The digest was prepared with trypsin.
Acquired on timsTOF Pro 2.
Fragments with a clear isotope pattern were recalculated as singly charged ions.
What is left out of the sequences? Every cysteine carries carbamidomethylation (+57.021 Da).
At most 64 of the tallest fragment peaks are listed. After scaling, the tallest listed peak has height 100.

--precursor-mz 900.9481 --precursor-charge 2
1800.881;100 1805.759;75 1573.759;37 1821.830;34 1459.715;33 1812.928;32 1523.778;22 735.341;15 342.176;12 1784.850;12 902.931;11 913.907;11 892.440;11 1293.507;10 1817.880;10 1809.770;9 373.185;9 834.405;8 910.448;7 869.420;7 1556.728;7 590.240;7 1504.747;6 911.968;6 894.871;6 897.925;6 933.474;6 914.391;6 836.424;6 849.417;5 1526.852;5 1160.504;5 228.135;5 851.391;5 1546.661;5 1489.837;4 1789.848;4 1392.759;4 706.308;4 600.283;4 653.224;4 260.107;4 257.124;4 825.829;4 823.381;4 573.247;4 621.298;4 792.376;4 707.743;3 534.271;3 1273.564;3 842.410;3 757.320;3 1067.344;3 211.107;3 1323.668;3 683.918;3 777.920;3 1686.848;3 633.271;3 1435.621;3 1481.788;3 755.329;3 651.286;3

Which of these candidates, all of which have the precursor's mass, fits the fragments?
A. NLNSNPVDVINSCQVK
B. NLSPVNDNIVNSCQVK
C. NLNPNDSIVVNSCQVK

C, namely NLNPNDSIVVNSCQVK.

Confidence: very high
Peak labels: 534.27 (y4), 621.30 (y5 +S), 735.34 (y6 +N), 834.41 (y7 +V), 933.47 (y8 +V), 1459.72 (y13), 1573.76 (y14 +N), 1686.85 (y15 +L), 228.14 (b2 +NL), 342.18 (b3 +N), 755.33 (b7), 1556.73 (y14-NH3), 211.11 (b2-NH3), 651.29 (b6-NH3), 851.39 (b8-NH3), 892.44 (p-NH3 2+), 1800.88 (p)